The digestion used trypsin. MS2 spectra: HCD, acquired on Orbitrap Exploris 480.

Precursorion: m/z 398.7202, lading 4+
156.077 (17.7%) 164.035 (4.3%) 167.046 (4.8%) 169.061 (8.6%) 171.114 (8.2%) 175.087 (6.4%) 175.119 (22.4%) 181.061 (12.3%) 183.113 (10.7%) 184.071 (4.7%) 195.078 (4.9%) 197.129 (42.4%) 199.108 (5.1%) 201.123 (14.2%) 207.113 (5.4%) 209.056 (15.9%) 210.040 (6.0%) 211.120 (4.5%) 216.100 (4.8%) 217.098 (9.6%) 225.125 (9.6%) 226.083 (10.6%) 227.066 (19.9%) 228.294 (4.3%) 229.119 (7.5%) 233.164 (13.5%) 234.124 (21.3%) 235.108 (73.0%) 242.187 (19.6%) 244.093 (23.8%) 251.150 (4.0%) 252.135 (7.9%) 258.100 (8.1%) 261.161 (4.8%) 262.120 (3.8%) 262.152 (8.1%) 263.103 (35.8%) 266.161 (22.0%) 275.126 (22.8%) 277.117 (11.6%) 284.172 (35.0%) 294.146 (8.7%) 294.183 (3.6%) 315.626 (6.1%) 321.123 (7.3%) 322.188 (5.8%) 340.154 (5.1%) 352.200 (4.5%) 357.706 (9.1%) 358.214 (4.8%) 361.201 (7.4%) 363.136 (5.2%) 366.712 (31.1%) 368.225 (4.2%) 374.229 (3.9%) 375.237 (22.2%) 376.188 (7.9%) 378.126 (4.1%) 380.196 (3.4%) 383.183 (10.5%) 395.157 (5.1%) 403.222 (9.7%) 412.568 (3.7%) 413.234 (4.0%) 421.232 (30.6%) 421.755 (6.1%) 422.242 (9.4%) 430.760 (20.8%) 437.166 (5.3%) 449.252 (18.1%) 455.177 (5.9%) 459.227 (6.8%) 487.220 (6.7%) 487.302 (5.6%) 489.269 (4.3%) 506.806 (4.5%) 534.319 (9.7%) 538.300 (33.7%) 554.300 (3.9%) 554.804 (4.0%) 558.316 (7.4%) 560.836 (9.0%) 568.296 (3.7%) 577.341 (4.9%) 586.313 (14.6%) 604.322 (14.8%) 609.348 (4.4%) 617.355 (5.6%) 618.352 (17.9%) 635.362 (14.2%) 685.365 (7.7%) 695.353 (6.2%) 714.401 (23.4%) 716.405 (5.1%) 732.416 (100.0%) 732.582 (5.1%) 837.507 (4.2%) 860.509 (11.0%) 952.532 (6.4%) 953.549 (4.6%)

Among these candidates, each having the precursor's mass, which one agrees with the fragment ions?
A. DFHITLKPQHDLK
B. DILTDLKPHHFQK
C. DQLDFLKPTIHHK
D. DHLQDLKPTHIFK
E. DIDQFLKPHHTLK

Option: C; peptide: DQLDFLKPTIHHK.

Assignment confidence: confident, 99%
Peak labels:
y6 732.416
y2 284.172
y6(2+) 366.712
y3 421.232
b2 244.093
y6-H2O 714.401
y2-H2O 266.161
y7(2+) 430.760
b2-NH3 227.066
internal PTIH 449.252
y10(2+) 618.352
internal PTIHH 586.313
y5 635.362
y7 860.509
b2-H2O 226.083
y3-H2O 403.222
y4 534.319
y7-NH3(2+) 422.242
y6-H2O(2+) 357.706
y9(2+) 560.836
internal LDF 376.188
y7-H2O(2+) 421.755
b4-NH3 455.177
y8(2+) 487.302
y5-H2O 617.355
b3-NH3 340.154
a2 216.100
y3(2+) 211.120
internal TIH 352.200
y10-H2O(2+) 609.348
internal LDFL 489.269
y9(3+) 374.229
y10(3+) 412.568